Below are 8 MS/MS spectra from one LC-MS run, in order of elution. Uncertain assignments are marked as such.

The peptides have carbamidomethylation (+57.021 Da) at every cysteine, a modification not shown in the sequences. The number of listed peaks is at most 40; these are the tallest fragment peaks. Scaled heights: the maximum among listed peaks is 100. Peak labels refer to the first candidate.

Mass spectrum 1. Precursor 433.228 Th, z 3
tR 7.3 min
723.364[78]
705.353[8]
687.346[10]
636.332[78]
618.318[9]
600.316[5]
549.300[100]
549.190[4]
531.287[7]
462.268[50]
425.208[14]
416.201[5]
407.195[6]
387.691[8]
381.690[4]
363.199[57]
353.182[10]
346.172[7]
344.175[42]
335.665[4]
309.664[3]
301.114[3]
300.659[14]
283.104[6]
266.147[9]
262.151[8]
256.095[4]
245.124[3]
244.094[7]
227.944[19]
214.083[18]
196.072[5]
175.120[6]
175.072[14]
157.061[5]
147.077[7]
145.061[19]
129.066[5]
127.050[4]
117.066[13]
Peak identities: no assignments
Call: no reliable match
Some peaks fit a peptide that may have been co-isolated: GSSSSVTSR (2+, m/z 434.21): b2 at 145.061, y1 at 175.120, y2 at 262.151, y3 at 363.199, y4 at 462.268, y5 at 549.300, y6 at 636.332, y7 at 723.364

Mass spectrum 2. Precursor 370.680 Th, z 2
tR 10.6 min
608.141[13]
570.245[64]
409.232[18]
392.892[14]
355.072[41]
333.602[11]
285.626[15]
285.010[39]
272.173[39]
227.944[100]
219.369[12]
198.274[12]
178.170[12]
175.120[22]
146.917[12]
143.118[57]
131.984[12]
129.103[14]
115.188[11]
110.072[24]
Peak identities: no assignments
Call: none found

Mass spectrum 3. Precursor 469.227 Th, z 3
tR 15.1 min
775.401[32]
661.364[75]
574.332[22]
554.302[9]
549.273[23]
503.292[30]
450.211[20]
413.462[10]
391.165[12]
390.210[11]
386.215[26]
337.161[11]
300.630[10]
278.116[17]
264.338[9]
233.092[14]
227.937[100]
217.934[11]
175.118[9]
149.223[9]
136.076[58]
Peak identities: no assignments
Call: unknown

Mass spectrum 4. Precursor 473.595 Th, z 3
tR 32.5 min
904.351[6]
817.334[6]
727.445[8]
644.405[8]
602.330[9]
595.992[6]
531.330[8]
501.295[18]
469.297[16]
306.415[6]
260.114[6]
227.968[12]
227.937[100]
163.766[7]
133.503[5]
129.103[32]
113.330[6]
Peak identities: no assignments
Call: no peptide assigned

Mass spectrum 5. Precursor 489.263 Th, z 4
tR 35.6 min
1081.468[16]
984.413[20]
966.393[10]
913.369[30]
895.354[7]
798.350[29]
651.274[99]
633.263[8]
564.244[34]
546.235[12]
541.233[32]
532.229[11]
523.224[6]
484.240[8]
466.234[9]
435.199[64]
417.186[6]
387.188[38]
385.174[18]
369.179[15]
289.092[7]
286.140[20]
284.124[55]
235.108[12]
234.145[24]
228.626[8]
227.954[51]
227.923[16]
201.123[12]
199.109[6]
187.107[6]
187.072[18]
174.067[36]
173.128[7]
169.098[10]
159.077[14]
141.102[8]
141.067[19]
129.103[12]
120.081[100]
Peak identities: no assignments
Call: no confident match

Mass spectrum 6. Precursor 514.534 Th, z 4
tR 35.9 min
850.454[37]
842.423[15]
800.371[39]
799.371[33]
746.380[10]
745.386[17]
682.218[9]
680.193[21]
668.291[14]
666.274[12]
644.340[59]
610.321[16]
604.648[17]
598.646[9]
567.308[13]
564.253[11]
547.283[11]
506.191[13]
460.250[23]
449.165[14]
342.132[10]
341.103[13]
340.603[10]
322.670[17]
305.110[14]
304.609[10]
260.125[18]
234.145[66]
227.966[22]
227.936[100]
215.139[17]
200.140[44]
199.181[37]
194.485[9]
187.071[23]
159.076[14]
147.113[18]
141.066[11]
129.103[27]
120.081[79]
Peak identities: y4 at 460.250, y5 at 547.283, y6 at 644.340, y6++ at 322.670, y7 at 745.386, y15++ at 850.454, y15+++ at 567.308, y16+++ at 610.321, b7 at 800.371, a2 at 199.181
Call: LLEGEEERLKLTPSPSTR
Confidence in the match: probable, 90%
Mods: none
Monoisotopic mass: 2054.1008 Da
Matched intensity: 28%
Cleavages seen: 7 of 17
Order taken from the database: G4-E7, R8-L11, P15-R18

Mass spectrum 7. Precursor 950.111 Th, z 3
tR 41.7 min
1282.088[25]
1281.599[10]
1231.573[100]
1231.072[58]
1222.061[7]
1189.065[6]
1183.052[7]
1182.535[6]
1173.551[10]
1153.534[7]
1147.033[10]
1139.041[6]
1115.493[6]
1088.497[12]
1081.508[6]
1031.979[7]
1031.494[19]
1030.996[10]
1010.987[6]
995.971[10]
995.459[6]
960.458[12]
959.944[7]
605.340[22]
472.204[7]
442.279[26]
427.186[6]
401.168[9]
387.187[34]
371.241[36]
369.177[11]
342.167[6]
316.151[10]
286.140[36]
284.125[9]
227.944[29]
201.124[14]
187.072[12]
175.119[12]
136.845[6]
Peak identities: no assignments
Call: not identified

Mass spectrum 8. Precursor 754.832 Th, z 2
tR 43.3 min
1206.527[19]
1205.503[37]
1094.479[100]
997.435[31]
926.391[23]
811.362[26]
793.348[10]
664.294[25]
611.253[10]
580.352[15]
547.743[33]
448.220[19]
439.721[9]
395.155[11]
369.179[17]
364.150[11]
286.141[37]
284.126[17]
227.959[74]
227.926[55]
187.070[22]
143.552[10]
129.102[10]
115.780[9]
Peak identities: no assignments
Call: no confident match

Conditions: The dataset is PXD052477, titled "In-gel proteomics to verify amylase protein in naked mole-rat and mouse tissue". Organisms in this study: Mus musculus and Heterocephalus glaber. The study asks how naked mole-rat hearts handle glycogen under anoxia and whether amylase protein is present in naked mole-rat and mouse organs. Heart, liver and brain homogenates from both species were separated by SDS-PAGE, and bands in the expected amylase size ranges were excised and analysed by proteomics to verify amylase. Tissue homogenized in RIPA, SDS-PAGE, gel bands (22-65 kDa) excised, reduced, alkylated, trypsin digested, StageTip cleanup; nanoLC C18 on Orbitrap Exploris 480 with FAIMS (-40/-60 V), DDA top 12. Sample conditions: extract: in-gel tryptic digest. Protease used: trypsin. For these measurements the instrument was Orbitrap Exploris 480 and fragmentation was done by HCD.